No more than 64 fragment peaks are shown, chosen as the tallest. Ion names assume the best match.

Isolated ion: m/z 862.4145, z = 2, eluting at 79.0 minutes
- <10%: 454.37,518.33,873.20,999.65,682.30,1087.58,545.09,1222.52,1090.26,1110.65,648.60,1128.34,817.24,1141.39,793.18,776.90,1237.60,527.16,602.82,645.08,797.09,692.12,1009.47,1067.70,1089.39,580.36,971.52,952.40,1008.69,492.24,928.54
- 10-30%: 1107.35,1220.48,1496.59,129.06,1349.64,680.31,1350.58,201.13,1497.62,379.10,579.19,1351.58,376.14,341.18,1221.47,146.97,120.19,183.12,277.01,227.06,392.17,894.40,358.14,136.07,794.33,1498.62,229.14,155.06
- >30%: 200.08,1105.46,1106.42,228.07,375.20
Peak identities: y1 +K at 146.97; y3 +CE at 379.10; y4 +I at 492.24; y5 +S at 579.19; y6 +T at 680.31; y8 +TL at 894.40; y10 +PN at 1105.46; y11 +D at 1220.48; y12 +E at 1349.64; y13 +F at 1496.59; b2 +NL at 228.07; b3 +F at 375.20; y1-H2O at 129.06; b3-NH3 at 358.14; b10-NH3 at 1128.34; a2 at 200.08; immonium F at 120.19; y5 M+1 at 580.36; y10 M+1 at 1106.42; y11 M+1 at 1221.47; y12 M+1 at 1350.58; y13 M+1 at 1497.62
Top candidate: NLFEDPNTLTSICEK
Posterior probability: 99%
Also possible: none found
Formula: C74H118N18O27S | Intensity explained: 59% | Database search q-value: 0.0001 | Protein match: Exportin-2 (cse1l.S, A0A1L8ELC5) | Organism: Xenopus laevis | Measured neutral mass: 1722.814 Da

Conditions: Taxon: Xenopus laevis. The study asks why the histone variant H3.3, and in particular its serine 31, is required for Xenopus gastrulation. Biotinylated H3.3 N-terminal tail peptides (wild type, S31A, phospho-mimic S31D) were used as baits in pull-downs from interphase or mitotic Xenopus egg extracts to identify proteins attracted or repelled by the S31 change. Sample conditions: material: egg extract; extract: biotinylated H3.3 N-terminal tail peptide pull-down, streptavidin beads. enzyme=trypsin. MS instrument: Orbitrap Fusion | fragmentation: HCD. Fragments were measured at unit resolution, so match them within 0.5 m/z.